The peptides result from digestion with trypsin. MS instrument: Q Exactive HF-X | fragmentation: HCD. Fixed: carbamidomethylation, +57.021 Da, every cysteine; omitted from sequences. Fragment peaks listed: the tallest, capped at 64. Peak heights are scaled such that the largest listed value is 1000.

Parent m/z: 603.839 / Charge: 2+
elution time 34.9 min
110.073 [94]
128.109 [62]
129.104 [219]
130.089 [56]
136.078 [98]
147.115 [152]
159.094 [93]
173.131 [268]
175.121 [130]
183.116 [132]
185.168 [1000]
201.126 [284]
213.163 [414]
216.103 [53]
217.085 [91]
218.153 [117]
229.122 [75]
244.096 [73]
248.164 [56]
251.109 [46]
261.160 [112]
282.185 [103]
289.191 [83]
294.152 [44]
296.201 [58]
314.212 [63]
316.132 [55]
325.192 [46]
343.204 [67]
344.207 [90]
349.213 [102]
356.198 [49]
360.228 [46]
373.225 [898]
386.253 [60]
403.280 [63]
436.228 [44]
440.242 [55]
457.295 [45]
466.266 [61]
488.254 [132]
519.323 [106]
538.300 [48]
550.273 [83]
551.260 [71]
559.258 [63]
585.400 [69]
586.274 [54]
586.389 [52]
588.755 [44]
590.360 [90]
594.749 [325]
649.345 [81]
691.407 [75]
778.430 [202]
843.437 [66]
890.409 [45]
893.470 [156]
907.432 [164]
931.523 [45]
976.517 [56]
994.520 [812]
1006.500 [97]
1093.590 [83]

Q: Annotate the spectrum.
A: 147.12 [y1] | 248.16 [y2] | 349.21 [y3] | 519.32 [y5] | 590.36 [y6] | 691.41 [y7] | 893.47 [y9] | 994.52 [y10] | 1093.59 [y11] | 213.16 [b2] | 314.21 [b3] | 129.10 [y1-H2O] | 130.09 [y1-NH3] | 976.52 [y10-H2O] | 296.20 [b3-H2O] | 185.17 [a2] | 343.20 [int TAGL]

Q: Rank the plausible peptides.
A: IVTDSTAGLTTK (very high, 99%)
Looks chimeric with: VTVEEVNAAM[Oxidation]K/2 at m/z 603.81, with 201.13 [b2] | 294.15 [y2] | 436.23 [y4] | 550.27 [y5] | 649.35 [y6] | 907.43 [y8] | 1006.50 [y9]